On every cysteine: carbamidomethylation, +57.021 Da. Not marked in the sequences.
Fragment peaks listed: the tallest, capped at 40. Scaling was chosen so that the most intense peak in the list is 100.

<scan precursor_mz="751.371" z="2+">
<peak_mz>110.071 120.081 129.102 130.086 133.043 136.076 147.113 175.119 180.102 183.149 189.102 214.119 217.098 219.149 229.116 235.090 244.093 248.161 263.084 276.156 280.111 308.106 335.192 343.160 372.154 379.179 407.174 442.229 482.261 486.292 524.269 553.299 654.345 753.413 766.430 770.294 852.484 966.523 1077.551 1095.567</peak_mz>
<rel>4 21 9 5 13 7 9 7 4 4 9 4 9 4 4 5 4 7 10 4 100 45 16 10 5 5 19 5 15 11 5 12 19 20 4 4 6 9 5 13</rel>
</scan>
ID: CFVENVVTAFSTK (prob. 99%)
Modified residues: only the fixed ones; Theoretical neutral mass: 1500.7283 Da; Backbone bonds with an ion: 11 of 12; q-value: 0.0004; Measured neutral mass: 1500.727 Da; Residues whose order the peaks leave open: C1-F2
Fragment assignments: 280.111 -> a2, 308.106 -> b2, 120.081 -> F immonium, 753.413 -> y7, 654.345 -> y6, 407.174 -> b3, 335.192 -> y3, 482.261 -> y4, 1095.567 -> y10, 133.043 -> a1, 553.299 -> y5, 343.160 -> int VEN, 966.523 -> y9, 147.113 -> y1, 129.102 -> y1-H2O, 248.161 -> y2, 852.484 -> y8, 130.086 -> y1-NH3, 379.179 -> a3, 1077.551 -> y10-H2O, 442.229 -> int VENV, 214.119 -> int NV, 244.093 -> int EN

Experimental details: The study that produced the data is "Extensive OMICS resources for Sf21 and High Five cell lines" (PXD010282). Species listed for the study: Spodoptera frugiperda and Trichoplusia ni. Recorded for this sample: strain: Sf21; material: cells; extract: tryptic peptides, high pH reversed-phase prefractionated; method: MaxQuant Andromeda peak list, HCD FTMS. The protein sample was treated with trypsin for digestion. Charge deconvolution was applied to those fragments whose charge was readable.